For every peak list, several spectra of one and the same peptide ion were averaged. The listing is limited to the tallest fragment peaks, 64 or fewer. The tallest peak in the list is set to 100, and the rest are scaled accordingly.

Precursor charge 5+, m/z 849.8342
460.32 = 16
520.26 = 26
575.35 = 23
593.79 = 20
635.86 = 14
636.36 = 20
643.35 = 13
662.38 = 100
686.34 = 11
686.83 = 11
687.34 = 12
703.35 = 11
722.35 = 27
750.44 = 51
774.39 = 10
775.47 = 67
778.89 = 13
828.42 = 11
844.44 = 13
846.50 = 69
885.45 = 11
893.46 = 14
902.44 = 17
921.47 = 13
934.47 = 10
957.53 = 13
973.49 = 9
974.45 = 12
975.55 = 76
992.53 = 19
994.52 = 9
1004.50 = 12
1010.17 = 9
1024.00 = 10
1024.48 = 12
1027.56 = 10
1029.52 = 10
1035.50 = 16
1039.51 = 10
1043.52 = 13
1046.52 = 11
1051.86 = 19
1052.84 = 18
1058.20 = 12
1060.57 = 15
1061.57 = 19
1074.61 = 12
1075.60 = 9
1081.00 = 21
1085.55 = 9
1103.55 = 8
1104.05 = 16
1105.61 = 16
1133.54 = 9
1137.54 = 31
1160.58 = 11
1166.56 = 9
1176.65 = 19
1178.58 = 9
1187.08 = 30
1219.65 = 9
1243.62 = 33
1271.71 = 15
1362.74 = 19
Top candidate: SKLENMFANMTEGEVHEVNIVLKADVQGSVEAISDSLLK [very likely, 90%]
Calculated mass: 4244.1345 Da
From protein: Translation initiation factor IF-2 (infB, P0A705)
Protein's organism: Escherichia coli
Residues the ladder does not order: S1-M6, F7-A8, T11-E17, V18-N19, K23-S29, S36-K39
Fragment annotation: 662.38 y6+ | 975.55 y9+ | 846.50 y8+ | 775.47 y7+ | 1243.62 b22++ | 1137.54 b20++ | 1187.08 b21++ | 575.35 y5+ | 1081.00 b19++ | 460.32 y4+ | 1035.50 b9+ | 893.46 a8+ | 957.53 y9-H2O+ | 921.47 b8+ | 1074.61 y10+ | 974.45 b17++ | 703.35 b6+ | 1166.56 b10+ | 1075.60 y10+ isotope | 1178.58 b21-NH3++

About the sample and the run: The sample analysed here came from Escherichia coli. Precursors were fragmented using HCD.